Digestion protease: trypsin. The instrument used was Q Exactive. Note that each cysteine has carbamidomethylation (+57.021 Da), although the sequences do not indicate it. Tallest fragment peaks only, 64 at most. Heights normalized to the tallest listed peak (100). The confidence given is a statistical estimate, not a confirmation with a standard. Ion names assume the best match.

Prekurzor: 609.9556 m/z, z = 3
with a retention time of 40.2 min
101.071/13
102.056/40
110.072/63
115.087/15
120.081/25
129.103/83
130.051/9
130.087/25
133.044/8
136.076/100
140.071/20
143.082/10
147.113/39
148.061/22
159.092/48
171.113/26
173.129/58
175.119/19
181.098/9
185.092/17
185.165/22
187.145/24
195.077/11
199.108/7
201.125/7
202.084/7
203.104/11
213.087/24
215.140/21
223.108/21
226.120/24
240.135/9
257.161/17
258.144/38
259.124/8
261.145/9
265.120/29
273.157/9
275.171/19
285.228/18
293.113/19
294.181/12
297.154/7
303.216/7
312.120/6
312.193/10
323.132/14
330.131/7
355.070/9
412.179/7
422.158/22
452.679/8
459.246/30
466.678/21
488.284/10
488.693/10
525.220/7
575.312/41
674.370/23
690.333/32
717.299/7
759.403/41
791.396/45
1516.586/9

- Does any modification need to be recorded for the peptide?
  No.

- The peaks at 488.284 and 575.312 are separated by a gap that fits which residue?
  With a residue mass of 87.032, serine (S) matches the gap of 87.028.

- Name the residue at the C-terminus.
  Lysine, K.

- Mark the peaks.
  y1	147.113
y2	275.171
y5	488.284
y6	575.312
y7	690.333
y8	791.396
b2	293.113
b3	422.158
y1-18	129.103
y1-17	130.087
y2-18	257.161
y2-17	258.144
a2	265.120
SGG internal	202.084
EEA-18 internal	312.120
EEA internal	330.131
Q immonium	101.071
E immonium	102.056
C(cam) immonium	133.044
Y immonium	136.076

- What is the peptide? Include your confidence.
  YEEACTAVLTDSGGVQK (firm, 99%)

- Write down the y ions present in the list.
  y1, y2, y5, y6, y7 and y8.

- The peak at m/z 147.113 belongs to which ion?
  The identity of the m/z 147.113 peak is y1: the last residue (K), charge 1+.